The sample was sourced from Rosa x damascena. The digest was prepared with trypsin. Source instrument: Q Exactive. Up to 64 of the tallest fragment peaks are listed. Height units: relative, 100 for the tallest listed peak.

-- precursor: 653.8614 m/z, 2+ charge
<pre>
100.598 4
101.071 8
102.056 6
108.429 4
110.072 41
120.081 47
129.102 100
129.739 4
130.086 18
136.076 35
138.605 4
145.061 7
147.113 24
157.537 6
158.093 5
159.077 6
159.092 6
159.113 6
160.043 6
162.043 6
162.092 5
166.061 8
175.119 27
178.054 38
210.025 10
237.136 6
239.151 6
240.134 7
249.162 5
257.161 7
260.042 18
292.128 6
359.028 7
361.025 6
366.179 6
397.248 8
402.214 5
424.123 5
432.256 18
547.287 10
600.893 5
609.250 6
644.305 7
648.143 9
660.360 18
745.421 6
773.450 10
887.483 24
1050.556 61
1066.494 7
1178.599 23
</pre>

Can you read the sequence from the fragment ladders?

For the precursor at m/z 653.8614 in charge state 2+, the neutral mass is 1305.708 Da.

Take water plus a proton (19.018) as the start and read the y series from the C-terminus:
y1 175.119: +156.101 = R
y(n) 432.256: +257.137 = a gap that could be E + K, or R + T
y(n) 547.287: +115.031 = D
y(n) 660.360: +113.073 = L/I
y(n) 773.450: +113.090 = L/I
y(n) 887.483: +114.033 = N
y(n) 1050.556: +163.073 = Y
y(n) 1178.599: +128.043 = Q
Delta (MH+ - last y): 128.12 = K

Together the steps give KQYNLLD(257.137 Da)R, with each open stretch written as its mass. L = Leu or Ile.

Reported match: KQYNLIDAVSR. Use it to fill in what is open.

Gap 257.137 -> AVS (257.138)
Calculated mass 1305.704 Da; observed 1305.708 Da.

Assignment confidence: 99%
What each peak is:
101.071 imm Q
136.076 imm Y
158.093 y1-NH3
175.119 y1
239.151 b2-H2O
240.134 b2-NH3
257.161 b2
402.214 b3-H2O
432.256 y4
547.287 y5
660.360 y6
773.450 y7
887.483 y8
1050.556 y9
1178.599 y10